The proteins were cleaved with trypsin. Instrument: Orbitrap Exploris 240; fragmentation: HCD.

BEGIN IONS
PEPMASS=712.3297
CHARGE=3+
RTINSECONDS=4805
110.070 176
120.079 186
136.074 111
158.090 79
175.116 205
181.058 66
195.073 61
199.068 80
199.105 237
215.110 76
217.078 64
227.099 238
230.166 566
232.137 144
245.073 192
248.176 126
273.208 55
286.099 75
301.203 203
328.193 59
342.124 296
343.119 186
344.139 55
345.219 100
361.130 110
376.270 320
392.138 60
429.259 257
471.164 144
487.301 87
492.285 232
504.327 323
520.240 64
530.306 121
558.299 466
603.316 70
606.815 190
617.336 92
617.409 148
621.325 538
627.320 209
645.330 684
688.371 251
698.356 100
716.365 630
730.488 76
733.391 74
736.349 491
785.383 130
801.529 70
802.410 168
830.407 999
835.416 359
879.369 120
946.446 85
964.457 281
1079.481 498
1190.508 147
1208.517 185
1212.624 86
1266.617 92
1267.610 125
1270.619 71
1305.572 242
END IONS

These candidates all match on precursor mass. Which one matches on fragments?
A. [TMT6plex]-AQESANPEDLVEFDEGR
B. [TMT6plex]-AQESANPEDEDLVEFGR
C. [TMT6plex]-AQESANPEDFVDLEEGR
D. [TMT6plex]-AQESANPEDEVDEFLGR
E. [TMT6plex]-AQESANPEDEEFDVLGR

Chosen: D ([TMT6plex]-AQESANPEDEVDEFLGR). Counting the matched b and y ions gives 11 for A, 12 for B, 12 for C, 16 for D and 13 for E.

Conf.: high, 99%
Explained peaks:
175.116: y1+
232.137: y2+
345.219: y3+
492.285: y4+
621.325: y5+
736.349: y6+
835.416: y7+
964.457: y8+
1079.481: y9+
1208.517: y10+
1305.572: y11+
301.203: b1+
429.259: b2+
558.299: b3+
645.330: b4+
716.365: b5+
830.407: b6+
158.090: y1-NH3+
215.110: y2-NH3+
328.193: y3-NH3+
603.316: y5-H2O+
946.446: y8-H2O+
1190.508: y10-H2O+
627.320: b4-H2O+
698.356: b5-H2O+
273.208: a1+
530.306: a3+
617.336: a4+
688.371: a5+
802.410: a6+
199.068: int. ES-H2O
199.105: int. PE-CO
217.078: int. ES
227.099: int. PE
245.073: int. ED
342.124: int. PED
344.139: int. DEV
392.138: int. DEF
471.164: int. PEDE
120.079: immonium F
230.166: cleaved tag